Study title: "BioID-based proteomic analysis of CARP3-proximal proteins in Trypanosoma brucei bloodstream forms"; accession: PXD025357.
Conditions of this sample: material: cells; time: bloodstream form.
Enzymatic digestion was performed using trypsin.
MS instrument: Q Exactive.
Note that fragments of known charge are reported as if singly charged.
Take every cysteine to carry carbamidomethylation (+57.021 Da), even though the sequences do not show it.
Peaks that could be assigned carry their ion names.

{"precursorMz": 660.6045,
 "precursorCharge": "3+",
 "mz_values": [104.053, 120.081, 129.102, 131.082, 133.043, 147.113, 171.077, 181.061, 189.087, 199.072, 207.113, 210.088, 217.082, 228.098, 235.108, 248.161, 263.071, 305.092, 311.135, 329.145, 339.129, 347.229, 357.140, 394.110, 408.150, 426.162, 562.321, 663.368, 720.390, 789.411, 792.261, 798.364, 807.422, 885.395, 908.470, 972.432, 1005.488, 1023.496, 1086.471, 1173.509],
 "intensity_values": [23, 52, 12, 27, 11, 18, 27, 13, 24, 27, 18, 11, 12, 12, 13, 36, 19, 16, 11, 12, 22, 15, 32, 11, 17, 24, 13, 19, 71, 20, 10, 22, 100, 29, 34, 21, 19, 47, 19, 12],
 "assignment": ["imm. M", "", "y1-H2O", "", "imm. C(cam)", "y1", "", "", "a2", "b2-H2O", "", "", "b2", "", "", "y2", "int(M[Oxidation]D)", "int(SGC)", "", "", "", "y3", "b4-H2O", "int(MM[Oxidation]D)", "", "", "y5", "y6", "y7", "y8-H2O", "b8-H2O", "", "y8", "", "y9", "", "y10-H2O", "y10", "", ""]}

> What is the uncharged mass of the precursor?
1978.792 Da, found by subtracting 1.00728 from the m/z and multiplying the difference by 3.

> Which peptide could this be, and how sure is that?
ESGTSGCMM[Oxidation]DTSGTNTVTK
Reliability: fairly high
Alternatives: ESGTSGCM[Oxidation]MDTSGTNTVTK - very low
The fragments leave the site open.

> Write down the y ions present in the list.
y1, y2, y3, y5, y6, y7, y8, y9 and y10.

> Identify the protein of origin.
Variant surface glycoprotein MITAT 1.2 (P26332), residues 143 to 161.

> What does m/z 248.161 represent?
m/z 248.161, ion y2, the last 2 residues (TK), charge 1+.

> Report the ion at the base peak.
What appears at m/z 807.422 is y8, namely the last 8 residues (SGTNTVTK), charge 1+.